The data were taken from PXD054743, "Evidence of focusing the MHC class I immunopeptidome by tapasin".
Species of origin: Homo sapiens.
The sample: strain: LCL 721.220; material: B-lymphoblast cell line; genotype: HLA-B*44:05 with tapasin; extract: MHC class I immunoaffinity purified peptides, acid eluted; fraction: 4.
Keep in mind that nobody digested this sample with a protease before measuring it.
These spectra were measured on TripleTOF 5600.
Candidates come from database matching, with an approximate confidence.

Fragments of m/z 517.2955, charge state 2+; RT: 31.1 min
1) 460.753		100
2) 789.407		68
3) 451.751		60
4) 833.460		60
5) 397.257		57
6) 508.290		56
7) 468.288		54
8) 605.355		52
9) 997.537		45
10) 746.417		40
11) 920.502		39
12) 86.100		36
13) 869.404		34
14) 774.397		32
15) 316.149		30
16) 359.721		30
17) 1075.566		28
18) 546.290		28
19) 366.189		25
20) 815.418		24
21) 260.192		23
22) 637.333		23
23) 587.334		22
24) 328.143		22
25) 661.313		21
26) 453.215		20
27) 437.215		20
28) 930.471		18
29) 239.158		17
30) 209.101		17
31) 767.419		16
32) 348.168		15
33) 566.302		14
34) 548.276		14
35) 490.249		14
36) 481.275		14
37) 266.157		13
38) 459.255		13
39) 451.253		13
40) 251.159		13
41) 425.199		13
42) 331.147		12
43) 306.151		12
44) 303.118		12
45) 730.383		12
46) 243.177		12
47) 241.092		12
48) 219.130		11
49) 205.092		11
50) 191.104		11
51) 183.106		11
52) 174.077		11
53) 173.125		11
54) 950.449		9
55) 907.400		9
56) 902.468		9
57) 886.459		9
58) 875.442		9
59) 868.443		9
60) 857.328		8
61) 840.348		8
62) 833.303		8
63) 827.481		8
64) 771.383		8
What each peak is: a2 at 173.13; y2 at 260.19; b3 at 316.15; y6^2 at 359.72; y3 at 397.26; int. DLHA at 437.22; b8^2 at 451.75; y8^2 at 460.75; y4 at 468.29; prec-H2O^2 at 508.29; b5-H2O at 548.28; b5 at 566.30; y5 at 605.36; b6 at 637.33; b7 at 774.40; y7 at 833.46; b8 at 902.47; y8 at 920.50
Peptide call: LSDLHAHKL, 0.99
Modified residues: none; Formula: C46H76N14O13; Theoretical neutral mass: 1032.5716 Da; Mass error: +4.7 ppm; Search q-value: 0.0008; Neutral mass: 1032.576 Da; Order not fixed by the main ion series: none